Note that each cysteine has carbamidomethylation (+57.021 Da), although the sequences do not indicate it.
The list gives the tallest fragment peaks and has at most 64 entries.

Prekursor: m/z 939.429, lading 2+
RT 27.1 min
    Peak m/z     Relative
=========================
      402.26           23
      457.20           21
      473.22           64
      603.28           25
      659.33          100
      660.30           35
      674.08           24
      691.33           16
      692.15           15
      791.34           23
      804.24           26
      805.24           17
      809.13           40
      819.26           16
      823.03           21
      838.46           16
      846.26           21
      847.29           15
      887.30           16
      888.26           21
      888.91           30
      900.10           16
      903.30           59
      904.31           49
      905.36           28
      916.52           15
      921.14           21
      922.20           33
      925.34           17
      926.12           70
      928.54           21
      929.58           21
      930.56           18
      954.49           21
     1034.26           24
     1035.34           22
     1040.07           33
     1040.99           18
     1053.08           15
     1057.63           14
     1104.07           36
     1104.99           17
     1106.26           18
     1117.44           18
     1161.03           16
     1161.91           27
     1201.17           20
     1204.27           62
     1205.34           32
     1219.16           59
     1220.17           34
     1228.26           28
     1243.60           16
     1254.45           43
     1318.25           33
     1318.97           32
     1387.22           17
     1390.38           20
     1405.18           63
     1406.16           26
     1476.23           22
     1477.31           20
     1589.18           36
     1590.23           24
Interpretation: AMVADWSDDDIWALNR
How sure: 99%
Not ruled out: n/a
Monoisotopic mass: 1876.8414 Da | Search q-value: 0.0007 | Stretches of unproven order: A1-M2, V3-D5, L14-R16
Peak annotations: y4 (473.22); y5 (659.33); y5+i (660.30); b6 (674.08); y14^2 (838.46); y7 (887.30); b10 (1106.26); y9 (1117.44); b11-H2O (1201.17); y10 (1204.27); y10+i (1205.34); b11 (1219.16); b11+i (1220.17); b12-H2O (1387.22); y11 (1390.38); b12 (1405.18); b12+i (1406.16); b13 (1476.23); b13+i (1477.31)

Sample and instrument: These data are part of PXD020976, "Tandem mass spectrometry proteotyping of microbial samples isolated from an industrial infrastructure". Enzyme used for proteolysis: trypsin. MS instrument: LTQ Orbitrap. Low-resolution MS/MS; allow 0.5 m/z on fragment masses.